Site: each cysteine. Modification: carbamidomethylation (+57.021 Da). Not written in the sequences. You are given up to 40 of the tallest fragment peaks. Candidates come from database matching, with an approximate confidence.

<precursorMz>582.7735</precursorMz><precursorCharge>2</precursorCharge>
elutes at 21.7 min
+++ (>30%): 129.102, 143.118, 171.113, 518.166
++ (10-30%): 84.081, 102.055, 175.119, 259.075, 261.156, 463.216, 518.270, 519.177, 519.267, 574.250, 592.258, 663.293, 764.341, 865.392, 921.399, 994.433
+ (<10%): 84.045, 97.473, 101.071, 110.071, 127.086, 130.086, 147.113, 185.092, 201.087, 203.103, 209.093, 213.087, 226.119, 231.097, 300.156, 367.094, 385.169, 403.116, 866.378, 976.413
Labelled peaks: 147.113: y1 +K; 261.156: y2 +N; 463.216: y4 +SD; 592.258: y5 +Q[Deamidated]; 663.293: y6 +A; 764.341: y7 +T; 865.392: y8 +T; 994.433: y9 +E; 171.113: b2 +AV; 300.156: b3 +E; 129.102: y1-18; 130.086: y1-17; 976.413: y9-18; 143.118: a2; 185.092: TT-18 internal; 201.087: AQ[Deamidated] internal; 203.103: TT internal; 213.087: ET-18 internal; 231.097: ET internal; 84.045: E-18 immonium; 84.081: K-17 immonium; 102.055: E immonium
Proposed sequence: AVETTAQ[Deamidated]SDNK (prob. 99%)
Molecular formula: C46H77N13O22; Calculated monoisotopic mass: 1163.5306 Da; Explained intensity: 65%; Cleavages seen: 8 of 10; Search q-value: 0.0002; Protein's organism: Mus musculus; Observed mass: 1163.532 Da; Stretches of unproven order: A1-V2, S8-D9

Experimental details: Source organism: Mus musculus. Sample conditions: genotype: wild type. The protein sample was treated with trypsin for digestion. Fragmentation by HCD; spectra measured on Q Exactive Plus.